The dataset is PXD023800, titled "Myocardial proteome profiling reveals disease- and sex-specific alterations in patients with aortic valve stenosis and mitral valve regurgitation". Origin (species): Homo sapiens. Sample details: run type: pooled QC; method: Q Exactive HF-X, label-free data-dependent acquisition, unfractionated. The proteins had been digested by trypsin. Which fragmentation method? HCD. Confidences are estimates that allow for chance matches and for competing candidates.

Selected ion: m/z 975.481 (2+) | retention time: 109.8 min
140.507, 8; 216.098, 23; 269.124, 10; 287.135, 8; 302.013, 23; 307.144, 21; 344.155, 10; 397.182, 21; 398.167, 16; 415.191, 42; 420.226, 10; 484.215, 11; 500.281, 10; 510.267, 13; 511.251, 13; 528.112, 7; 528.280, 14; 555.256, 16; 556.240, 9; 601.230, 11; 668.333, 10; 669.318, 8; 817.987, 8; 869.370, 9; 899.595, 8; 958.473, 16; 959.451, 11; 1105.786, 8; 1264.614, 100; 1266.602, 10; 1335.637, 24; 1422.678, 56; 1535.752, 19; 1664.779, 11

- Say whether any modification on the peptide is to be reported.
  Yes; carbamidomethylation on C18.

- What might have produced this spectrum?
  1. NTAGAISAPSESTETIIC(+57.02)K | almost certain

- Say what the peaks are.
  307.144 [y2+], 420.226 [y3+], 1264.614 [y11+], 1335.637 [y12+], 668.333 [y12++], 1422.678 [y13+], 1535.752 [y14+], 216.098 [b2+], 287.135 [b3+], 344.155 [b4+], 415.191 [b5+], 528.280 [b6+], 269.124 [b3-H2O+], 397.182 [b5-H2O+], 398.167 [b5-NH3+], 510.267 [b6-H2O+], 511.251 [b6-NH3+], 669.318 [b8-NH3+], 500.281 [a6+]

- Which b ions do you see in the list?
  b2, b3, b4, b5 and b6.

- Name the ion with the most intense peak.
  m/z 1264.614 corresponds to y11+, i.e. the last 11 residues (PSESTETIICK), charge 1+.

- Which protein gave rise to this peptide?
  Titin (TTN, Q8WZ42), residues 21279 to 21297.

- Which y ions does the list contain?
  y2, y3, y11, y12, y13 and y14.